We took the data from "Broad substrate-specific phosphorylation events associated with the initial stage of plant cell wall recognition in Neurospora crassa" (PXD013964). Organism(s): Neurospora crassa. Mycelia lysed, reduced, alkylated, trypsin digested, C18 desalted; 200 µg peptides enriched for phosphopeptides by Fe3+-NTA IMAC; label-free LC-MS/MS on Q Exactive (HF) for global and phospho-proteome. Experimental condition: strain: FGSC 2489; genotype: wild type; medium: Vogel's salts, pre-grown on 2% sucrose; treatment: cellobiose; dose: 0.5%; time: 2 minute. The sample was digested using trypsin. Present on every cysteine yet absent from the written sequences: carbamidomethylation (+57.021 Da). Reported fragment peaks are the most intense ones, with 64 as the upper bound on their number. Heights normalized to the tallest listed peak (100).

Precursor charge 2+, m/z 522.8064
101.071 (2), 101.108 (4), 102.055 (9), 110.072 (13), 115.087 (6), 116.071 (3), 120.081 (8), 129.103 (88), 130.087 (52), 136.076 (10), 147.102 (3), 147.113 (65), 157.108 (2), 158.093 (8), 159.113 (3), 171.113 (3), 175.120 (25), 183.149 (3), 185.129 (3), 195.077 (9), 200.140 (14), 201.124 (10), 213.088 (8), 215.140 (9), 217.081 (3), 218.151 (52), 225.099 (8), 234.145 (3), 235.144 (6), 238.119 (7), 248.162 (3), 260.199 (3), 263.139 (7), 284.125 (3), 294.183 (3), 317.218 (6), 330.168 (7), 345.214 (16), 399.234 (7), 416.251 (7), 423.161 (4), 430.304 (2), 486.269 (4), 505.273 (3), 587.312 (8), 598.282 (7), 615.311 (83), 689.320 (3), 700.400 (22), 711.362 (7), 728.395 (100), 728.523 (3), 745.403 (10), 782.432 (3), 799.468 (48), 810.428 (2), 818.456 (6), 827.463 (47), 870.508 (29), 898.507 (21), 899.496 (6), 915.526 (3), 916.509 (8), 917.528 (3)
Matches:
1. RLESELVAK - 0.99
PTMs: none; Calculated mass: 1043.5975 Da; Error: +0.7 ppm; Share of listed intensity explained: 75%; Bond coverage: 6 of 8; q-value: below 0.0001; Protein match: U3 small nucleolar ribonucleoprotein Mpp10 (NCU03952, Q7RZB5); Protein positions: 496-504; Neutral mass: 1043.598 Da; Residues the ladder does not order: R1-E3
Annotated peaks:
728.395	b(6)
129.103	y(1)-H2O
615.311	b(5)
147.113	y(1)
130.087	y(1)-NH3
218.151	y(2)
799.468	a(7)
827.463	b(7)
870.508	a(8)
700.400	a(6)
898.507	b(8)
200.140	y(2)-H2O
201.124	y(2)-NH3
102.055	immonium E
587.312	a(5)
598.282	b(5)-NH3
711.362	b(6)-NH3
330.168	int. LES
399.234	b(3)
317.218	y(3)
101.108	immonium K
486.269	b(4)
217.081	int. ES
171.113	int. VA
810.428	b(7)-NH3
430.304	y(4)